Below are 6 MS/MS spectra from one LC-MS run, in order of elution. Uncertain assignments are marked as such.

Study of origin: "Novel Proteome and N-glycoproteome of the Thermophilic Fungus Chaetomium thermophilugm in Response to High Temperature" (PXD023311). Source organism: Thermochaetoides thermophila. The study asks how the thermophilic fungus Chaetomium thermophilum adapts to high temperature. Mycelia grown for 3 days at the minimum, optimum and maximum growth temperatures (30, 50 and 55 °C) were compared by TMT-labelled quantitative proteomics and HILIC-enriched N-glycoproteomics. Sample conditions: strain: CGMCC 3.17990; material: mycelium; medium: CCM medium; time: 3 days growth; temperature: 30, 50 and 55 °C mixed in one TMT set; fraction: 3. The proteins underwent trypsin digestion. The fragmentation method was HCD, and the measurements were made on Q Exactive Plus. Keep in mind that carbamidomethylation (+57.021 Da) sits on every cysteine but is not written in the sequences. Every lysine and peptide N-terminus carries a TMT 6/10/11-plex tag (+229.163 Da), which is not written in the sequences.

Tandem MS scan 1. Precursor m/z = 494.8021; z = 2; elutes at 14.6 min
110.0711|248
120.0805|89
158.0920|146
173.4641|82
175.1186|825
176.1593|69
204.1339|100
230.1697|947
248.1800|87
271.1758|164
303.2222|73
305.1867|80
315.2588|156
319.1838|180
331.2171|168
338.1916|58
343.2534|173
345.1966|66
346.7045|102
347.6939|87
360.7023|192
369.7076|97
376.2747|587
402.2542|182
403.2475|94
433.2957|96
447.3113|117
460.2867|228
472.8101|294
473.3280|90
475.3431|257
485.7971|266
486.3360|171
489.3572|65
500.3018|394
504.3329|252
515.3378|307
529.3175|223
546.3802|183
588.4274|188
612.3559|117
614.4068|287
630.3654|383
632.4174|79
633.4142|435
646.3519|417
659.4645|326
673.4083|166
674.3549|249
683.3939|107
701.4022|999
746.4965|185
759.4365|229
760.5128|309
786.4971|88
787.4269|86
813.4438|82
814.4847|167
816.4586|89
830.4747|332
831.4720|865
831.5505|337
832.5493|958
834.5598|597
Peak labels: {"158.09": "y1-NH3+", "175.12": "y1+", "230.17": "cleaved tag", "271.18": "y2-NH3+", "315.26": "a1+", "343.25": "b1+", "460.29": "y4+", "485.80": "precursor-H2O++", "529.32": "b3+", "612.36": "b4-H2O+", "630.37": "b4+", "646.35": "y6+", "673.41": "a5+", "683.39": "b5-H2O+", "701.40": "b5+", "814.48": "b6+"}
Candidates, best first:
  LGETAIR | toss-up
Measured neutral mass: 987.590 Da
Looks chimeric with: GVNHTLSGLK (3+, m/z 495.30): y1+ 376.27, y2+ 489.36, b3+ 500.30, y3+ 546.38, y4+ 633.41, y5+ 746.50

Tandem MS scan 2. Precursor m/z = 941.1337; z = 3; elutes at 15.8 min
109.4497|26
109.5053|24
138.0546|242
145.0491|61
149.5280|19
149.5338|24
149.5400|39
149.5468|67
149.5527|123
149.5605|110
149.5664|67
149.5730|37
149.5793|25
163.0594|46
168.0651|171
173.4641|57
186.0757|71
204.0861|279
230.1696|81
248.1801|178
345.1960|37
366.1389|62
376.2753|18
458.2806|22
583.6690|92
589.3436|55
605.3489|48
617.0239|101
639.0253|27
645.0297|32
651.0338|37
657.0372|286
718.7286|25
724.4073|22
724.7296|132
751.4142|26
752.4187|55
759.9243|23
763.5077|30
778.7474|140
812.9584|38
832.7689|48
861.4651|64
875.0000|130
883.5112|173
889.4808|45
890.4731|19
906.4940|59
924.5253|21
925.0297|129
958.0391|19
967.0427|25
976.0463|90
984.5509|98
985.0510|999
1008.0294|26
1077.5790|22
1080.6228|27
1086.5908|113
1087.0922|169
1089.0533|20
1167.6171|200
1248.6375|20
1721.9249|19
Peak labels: none made
Candidates, best first: no peptide assigned
Measured neutral mass: 2820.379 Da

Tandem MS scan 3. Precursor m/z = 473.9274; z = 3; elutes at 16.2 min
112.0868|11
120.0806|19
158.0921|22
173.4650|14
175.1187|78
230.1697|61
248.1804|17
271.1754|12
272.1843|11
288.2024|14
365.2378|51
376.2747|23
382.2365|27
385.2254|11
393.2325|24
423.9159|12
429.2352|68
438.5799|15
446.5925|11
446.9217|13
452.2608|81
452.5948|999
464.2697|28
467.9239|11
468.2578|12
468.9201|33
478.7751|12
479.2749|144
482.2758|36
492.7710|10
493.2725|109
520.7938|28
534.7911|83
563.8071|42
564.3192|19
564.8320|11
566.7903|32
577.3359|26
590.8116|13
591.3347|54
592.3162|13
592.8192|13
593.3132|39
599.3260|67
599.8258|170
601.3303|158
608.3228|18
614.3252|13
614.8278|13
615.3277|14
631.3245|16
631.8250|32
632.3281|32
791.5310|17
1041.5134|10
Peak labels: none made
Candidates, best first: no reliable match
Measured neutral mass: 1418.760 Da

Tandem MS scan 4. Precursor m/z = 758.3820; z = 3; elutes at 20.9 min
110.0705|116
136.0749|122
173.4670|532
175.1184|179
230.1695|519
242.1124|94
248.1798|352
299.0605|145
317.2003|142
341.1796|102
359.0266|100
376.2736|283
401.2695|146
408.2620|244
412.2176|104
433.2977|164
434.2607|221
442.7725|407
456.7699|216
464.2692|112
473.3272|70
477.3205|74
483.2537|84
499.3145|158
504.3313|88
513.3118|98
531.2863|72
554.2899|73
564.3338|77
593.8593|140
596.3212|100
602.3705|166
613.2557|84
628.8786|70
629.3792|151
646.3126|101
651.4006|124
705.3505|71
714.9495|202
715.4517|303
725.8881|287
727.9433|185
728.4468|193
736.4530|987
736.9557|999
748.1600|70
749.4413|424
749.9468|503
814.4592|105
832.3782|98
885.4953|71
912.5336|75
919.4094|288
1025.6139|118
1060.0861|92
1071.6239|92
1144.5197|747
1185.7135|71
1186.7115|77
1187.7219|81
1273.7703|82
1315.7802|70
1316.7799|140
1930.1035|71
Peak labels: none made
Candidates, best first: unidentified
Measured neutral mass: 2272.124 Da

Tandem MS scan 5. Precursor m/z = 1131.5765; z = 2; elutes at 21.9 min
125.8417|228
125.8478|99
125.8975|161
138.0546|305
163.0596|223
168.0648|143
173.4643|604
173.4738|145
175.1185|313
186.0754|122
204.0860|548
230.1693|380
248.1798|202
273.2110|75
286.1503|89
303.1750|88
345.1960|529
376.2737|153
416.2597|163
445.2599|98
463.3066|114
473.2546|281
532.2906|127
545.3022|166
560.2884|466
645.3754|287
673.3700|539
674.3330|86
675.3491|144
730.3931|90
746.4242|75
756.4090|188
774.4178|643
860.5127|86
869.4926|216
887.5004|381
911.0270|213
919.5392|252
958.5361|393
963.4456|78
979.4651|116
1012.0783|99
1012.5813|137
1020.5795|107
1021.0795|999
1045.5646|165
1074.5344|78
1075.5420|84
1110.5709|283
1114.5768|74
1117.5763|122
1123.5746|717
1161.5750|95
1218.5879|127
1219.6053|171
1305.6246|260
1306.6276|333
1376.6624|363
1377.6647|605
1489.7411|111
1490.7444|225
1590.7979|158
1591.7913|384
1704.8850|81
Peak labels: none made
Candidates, best first: none found
Measured neutral mass: 2261.138 Da
Several fragments fit a peptide of similar m/z: DQSITIASGSGLTEEEIQR (2+, m/z 1132.08): y1+ 175.12, y2+ 303.18, y3+ 416.26, b2+ 473.25, y4+ 545.30, b3+ 560.29, b4+ 673.37, b5+ 774.42, b6+ 887.50, b7+ 958.54, y10+ 1161.58, y11+ 1218.59, y12+ 1305.62, y13+ 1376.66, y14+ 1489.74, y15+ 1590.80

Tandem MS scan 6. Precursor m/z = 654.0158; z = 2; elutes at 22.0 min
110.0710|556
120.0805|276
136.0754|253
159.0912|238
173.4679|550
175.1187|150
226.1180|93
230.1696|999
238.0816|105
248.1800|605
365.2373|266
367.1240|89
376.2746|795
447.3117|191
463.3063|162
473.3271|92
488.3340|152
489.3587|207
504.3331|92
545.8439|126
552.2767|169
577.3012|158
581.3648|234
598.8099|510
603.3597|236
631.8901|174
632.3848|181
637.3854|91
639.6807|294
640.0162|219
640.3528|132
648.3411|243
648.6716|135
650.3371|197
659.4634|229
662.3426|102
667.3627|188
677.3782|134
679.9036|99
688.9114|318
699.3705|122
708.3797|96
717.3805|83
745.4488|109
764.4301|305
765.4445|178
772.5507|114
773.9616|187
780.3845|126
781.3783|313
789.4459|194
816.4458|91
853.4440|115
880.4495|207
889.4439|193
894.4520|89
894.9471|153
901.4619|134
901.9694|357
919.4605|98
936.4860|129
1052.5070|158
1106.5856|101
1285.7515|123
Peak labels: none made
Candidates, best first: unknown
Measured neutral mass: 1306.017 Da